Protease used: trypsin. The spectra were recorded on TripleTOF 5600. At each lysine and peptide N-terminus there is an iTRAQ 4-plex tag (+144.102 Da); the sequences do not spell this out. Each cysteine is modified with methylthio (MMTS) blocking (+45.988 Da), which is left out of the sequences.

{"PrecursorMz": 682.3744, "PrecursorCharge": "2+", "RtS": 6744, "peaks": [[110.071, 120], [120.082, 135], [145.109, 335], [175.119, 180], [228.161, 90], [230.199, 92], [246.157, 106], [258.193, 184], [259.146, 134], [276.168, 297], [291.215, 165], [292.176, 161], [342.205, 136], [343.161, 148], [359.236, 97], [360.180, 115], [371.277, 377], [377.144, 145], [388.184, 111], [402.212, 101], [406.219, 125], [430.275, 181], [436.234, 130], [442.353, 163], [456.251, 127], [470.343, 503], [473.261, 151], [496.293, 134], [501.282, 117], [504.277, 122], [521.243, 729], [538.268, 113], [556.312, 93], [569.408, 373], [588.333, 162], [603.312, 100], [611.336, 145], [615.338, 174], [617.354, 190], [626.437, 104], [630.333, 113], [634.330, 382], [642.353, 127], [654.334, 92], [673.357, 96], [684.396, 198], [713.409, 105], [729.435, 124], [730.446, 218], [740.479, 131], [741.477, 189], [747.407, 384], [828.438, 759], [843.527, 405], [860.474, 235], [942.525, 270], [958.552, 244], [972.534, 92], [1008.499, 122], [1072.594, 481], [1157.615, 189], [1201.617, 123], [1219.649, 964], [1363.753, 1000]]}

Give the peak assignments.
175.12  y1+
276.17  y2+
504.28  y4+
617.35  y5+
730.45  y6+
843.53  y7+
958.55  y8+
1072.59  y9+
292.18  b1+
406.22  b2+
521.24  b3+
634.33  b4+
747.41  b5+
388.18  y3-NH3+
713.41  y6-NH3+
942.53  b7-NH3+
343.16  internal-NDL
120.08  immonium F
145.11  cleaved tag

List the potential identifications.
{"FNDLLLVETR": 0.99}

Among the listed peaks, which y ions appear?
y1, y2, y4, y5, y6, y7, y8 and y9.

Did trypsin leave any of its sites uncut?
No.

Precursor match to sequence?
Computed m/z 682.3887, giving -21.0 ppm error.